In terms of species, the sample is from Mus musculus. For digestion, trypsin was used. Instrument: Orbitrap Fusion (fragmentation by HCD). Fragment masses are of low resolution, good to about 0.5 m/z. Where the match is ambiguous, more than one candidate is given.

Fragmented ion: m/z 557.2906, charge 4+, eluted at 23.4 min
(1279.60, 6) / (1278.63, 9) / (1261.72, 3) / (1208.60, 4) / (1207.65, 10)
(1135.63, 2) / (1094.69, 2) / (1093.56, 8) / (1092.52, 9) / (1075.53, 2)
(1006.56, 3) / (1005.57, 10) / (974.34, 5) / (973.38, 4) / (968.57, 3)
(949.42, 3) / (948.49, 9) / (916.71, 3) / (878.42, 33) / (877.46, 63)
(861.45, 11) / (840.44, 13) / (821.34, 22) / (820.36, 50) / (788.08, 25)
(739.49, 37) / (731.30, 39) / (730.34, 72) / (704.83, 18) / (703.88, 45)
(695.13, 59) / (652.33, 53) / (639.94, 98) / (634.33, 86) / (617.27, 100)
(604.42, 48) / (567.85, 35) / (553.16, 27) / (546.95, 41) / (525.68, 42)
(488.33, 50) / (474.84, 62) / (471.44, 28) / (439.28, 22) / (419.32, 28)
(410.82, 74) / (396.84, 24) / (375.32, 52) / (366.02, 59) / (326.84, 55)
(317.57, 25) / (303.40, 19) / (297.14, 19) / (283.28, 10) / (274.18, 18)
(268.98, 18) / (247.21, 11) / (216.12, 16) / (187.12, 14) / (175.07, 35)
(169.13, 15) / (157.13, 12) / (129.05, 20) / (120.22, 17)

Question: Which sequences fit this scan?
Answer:
1. THRGLSPAQADSQFLENAKR (near certain)

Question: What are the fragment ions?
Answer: y1-H2O (157.13), y1 (175.07), b5^2+ (283.28), b6^2+ (326.84), b7^2+ (375.32), b8^2+ (410.82), y7^2+ (439.28), b9^2+ (474.84), y4 (488.33), y14^3+ (525.68), y9^2+ (546.95), b11^2+ (567.85), y10^2+ (604.42), y5 (617.27), b6-H2O (634.33), y11^2+ (639.94), b6 (652.33), y12^2+ (703.88), y6 (730.34), y6 isotope (731.30), y13^2+ (739.49), y14^2+ (788.08), b8 (820.36), b8 isotope (821.34), y7 (877.46), y7 isotope (878.42), y17^2+ (916.71), b9 (948.49), b9 isotope (949.42), y8 (1005.57), y8 isotope (1006.56), y9-NH3 (1075.53), y9 (1092.52), y9 isotope (1093.56), y10 (1207.65), y10 isotope (1208.60), y11-NH3 (1261.72), y11 (1278.63), y11 isotope (1279.60)

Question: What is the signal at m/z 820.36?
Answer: The ion at m/z 820.36 is b8, corresponding to the first 8 residues (THRGLSPA), charge 1+.